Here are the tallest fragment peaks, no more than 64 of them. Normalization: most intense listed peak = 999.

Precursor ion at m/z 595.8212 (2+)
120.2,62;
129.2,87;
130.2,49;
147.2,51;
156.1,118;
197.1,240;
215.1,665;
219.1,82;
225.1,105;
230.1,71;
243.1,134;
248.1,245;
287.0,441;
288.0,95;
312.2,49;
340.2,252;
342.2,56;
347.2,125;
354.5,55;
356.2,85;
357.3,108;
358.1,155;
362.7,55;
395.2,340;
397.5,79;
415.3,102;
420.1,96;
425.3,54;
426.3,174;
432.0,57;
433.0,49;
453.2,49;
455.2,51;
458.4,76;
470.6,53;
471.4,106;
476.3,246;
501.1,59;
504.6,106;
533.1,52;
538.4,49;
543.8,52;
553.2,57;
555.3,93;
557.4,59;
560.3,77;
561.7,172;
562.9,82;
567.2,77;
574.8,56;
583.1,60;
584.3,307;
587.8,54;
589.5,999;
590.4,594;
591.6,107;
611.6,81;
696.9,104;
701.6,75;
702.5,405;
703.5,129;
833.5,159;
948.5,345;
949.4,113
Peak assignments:
129.2  y1-H2O
147.2  y1
215.1  a2
225.1  b2-H2O
230.1  y2-H2O
243.1  b2
248.1  y2
340.2  b3-H2O
347.2  y3
358.1  b3
471.4  b4-H2O
476.3  y4
584.3  b5-H2O
589.5  y5
702.5  y6
703.5  y6 M+1
833.5  y7
948.5  y8
949.4  y8 M+1
First choice: EIDMLLEVTK
Reliability: almost certain
Alternatives: none close
Mods: none | Chemical formula: C52H91N11O18S | Calculated mass: 1189.6264 Da | Bond coverage: 8 of 9 | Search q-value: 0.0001 | Taxon: Methylorubrum extorquens

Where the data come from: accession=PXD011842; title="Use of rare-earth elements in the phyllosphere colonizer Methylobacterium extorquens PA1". The sample was prepared from Methylorubrum extorquens PA1. Proteins were digested with trypsin. The instrument was Orbitrap Fusion, and the fragmentation method was HCD. Low-resolution MS/MS; allow 0.5 m/z on fragment masses.